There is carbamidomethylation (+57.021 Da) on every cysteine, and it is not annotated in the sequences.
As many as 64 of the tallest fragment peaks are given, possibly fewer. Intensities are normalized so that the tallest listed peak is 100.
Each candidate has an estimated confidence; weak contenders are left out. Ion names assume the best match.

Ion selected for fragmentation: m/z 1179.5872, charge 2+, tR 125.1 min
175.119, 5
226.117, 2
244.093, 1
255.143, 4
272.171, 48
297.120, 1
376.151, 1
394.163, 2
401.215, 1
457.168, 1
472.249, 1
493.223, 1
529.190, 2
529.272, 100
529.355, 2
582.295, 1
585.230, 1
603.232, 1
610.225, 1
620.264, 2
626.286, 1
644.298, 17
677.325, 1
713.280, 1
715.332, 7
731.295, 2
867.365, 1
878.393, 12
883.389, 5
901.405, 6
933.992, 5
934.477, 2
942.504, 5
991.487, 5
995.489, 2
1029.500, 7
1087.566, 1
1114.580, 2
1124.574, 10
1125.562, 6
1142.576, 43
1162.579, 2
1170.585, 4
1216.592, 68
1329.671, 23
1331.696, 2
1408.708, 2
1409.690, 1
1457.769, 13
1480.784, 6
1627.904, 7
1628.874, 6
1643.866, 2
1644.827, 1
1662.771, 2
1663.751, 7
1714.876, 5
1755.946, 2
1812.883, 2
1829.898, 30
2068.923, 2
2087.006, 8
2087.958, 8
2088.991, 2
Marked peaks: y(1) +R = 175.119; y(2) +P = 272.171; y(3) +E = 401.215; y(4) +A = 472.249; y(5) +G = 529.272; y(6) +N[+0.9840] = 644.298; y(7) +A = 715.332; y(8) +Y = 878.393; y(9) +I = 991.487; y(11) +PQ = 1216.592; y(12) +L = 1329.671; y(13) +K = 1457.769; y(15) +GL = 1627.904; y(16) +Q = 1755.946; y(17)^2 +Q = 942.504; b(6) = 603.232; b(7) +Q = 731.295; b(9) +GL = 901.405; b(10) +K = 1029.500; b(11) +L = 1142.576; b(14) +PQI = 1480.784; b(15) +Y = 1643.866; b(16) +A = 1714.876; b(17) +N[+0.9840] = 1829.898; b(20) +GAE = 2087.006; y(2)-17 = 255.143; y(6)-18 = 626.286; y(17)-17^2 = 933.992; b(5)-18 = 457.168; b(6)-18 = 585.230; b(7)-18 = 713.280; b(9)-18 = 883.389; b(11)-18 = 1124.574; b(11)-17 = 1125.562; b(17)-17 = 1812.883; a(11) = 1114.580; parent-18^2 = 1170.585; internal PQ = 226.117; internal DQ = 244.093
Hits:
* GQSSDQQGLKLPQIYAN[+0.9840]GAEPR, probability 99%
PTMs: deamidation on N17
Mass error: -0.6 ppm
Bond coverage: 15 of 21
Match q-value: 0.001
Order not shown by the fragments: G1-D5, G8-L9, P12-Q13

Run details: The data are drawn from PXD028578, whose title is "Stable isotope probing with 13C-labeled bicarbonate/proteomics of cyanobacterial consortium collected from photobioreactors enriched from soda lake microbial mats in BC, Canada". The specimen is from Phormidium sp. OSCR. The sample: material: cell pellet; treatment: 13C-bicarbonate (2% 13C); setting: stirred photobioreactor, 16:8 h light:dark. The sample was digested using trypsin. The measurements used Q Exactive as the mass spectrometer and HCD for fragmentation.